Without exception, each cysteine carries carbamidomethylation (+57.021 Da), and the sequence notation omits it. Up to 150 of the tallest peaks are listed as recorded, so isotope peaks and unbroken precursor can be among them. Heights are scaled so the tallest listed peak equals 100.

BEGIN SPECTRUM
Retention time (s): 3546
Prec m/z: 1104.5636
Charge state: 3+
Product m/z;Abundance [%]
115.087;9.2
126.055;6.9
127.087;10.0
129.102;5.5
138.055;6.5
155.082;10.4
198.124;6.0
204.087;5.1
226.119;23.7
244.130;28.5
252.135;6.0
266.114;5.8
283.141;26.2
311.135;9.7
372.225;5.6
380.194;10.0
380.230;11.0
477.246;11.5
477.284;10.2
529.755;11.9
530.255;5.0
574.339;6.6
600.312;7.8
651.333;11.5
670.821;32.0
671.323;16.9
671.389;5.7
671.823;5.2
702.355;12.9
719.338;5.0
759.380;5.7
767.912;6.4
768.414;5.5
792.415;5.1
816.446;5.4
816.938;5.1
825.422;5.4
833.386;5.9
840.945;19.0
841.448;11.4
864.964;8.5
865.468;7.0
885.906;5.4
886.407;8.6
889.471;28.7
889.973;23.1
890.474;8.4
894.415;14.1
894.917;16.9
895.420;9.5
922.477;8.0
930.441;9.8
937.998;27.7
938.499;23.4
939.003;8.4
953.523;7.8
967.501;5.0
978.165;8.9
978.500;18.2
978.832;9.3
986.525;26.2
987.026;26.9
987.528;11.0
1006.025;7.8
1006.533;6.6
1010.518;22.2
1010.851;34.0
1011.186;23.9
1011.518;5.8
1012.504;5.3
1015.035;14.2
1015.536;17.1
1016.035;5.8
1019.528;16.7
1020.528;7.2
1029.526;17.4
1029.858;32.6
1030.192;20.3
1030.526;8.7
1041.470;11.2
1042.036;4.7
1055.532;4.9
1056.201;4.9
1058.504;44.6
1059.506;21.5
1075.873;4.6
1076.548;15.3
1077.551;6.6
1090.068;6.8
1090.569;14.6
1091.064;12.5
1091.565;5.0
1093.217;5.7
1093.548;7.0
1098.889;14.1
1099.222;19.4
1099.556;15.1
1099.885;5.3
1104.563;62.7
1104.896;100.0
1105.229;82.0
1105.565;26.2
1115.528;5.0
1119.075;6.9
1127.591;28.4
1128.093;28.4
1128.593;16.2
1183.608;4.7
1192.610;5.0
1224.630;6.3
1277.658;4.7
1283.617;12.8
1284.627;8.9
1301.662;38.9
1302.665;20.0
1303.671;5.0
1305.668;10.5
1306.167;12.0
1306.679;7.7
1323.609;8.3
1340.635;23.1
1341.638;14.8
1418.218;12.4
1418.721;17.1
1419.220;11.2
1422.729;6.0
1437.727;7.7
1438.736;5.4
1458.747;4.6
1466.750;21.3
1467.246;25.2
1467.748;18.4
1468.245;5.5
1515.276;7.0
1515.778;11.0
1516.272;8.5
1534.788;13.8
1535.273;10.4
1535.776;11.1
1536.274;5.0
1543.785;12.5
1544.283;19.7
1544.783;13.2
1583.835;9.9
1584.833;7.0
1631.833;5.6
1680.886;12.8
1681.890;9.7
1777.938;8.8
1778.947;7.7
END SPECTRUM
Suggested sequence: PQGPPPQGGNQPQGPPPPPGKPQGPPPQGGNKPQ (99%)
Chemical formula: C146H223N45O44; Error: +2.8 ppm; Explained intensity: 78%; Bonds covered: 22 of 33; Precursor neutral mass: 3310.669 Da; Residues whose order the peaks leave open: P1-Q2, P6-Q7, G9-N10, P12-Q13, P19-K21, P22-Q23, P27-Q28, G29-N31, P33-Q34
Annotated peaks: 127.087 [GP-CO internal], 155.082 [GP internal], 198.124 [a2], 226.119 [b2], 244.130 [y2], 252.135 [GPP internal], 266.114 [b3-NH3], 283.141 [b3], 372.225 [y3], 380.194 [b4], 380.230 [PPGK internal], 477.246 [b5], 477.284 [PPPGK internal], 574.339 [PPPPGK internal], 600.312 [y6], 651.333 [y13^2], 702.355 [b7], 759.380 [b8], 792.415 [y16^2], 825.422 [y8], 840.945 [y17^2], 841.448 [y17^2 iso1], 889.471 [y18^2], 889.973 [y18^2 iso1], 890.474 [y18^2 iso2], 922.477 [y9], 930.441 [b10], 937.998 [y19^2], 938.499 [y19^2 iso1], 939.003 [y19^2 iso2], 986.525 [y20^2], 987.026 [y20^2 iso1], 987.528 [y20^2 iso2], 1010.518 [y31^3], 1010.851 [y31^3 iso1], 1011.186 [y31^3 iso2], 1011.518 [y31^3 iso3], 1015.035 [y21^2], 1015.536 [y21^2 iso1], 1016.035 [y21^2 iso2], 1019.528 [y10], 1020.528 [y10 iso1], 1029.526 [y32^3], 1029.858 [y32^3 iso1], 1030.192 [y32^3 iso2], 1030.526 [y32^3 iso3], 1041.470 [b11-NH3], 1058.504 [b11], 1059.506 [b11 iso1], 1076.548 [y11], 1077.551 [y11 iso1], 1098.889 [precursor-NH3^3], 1099.222 [precursor-NH3^3 iso1], 1099.556 [precursor-NH3^3 iso2], 1099.885 [precursor-NH3^3 iso3], 1104.563 [precursor^3], 1104.896 [precursor^3 iso1], 1105.229 [precursor^3 iso2], 1105.565 [precursor^3 iso3], 1119.075 [y23-NH3^2], 1127.591 [y23^2], 1128.093 [y23^2 iso1], 1128.593 [y23^2 iso2], 1283.617 [b13], 1284.627 [b13 iso1], 1301.662 [y13], 1302.665 [y13 iso1], 1303.671 [y13 iso2], 1305.668 [y27^2], 1306.167 [y27^2 iso1], 1306.679 [y27^2 iso2], 1323.609 [b14-NH3], 1340.635 [b14], 1341.638 [b14 iso1], 1418.218 [y29^2], 1418.721 [y29^2 iso1], 1419.220 [y29^2 iso2], 1466.750 [y30^2], 1467.246 [y30^2 iso1], 1467.748 [y30^2 iso2], 1468.245 [y30^2 iso3], 1515.276 [y31^2], 1515.778 [y31^2 iso1], 1516.272 [y31^2 iso2], 1534.788 [b32^2], 1543.785 [y32^2], 1544.283 [y32^2 iso1], 1544.783 [y32^2 iso2], 1583.835 [y16], 1584.833 [y16 iso1], 1680.886 [y17], 1681.890 [y17 iso1], 1777.938 [y18], 1778.947 [y18 iso1]

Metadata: The sample comes from Homo sapiens. Experimental condition: material: stimulated saliva; extract: LysC and trypsin digest; method: nano-LC C18 reversed phase, Q Exactive HF, top12 DDA HCD. Peptides were fragmented with HCD.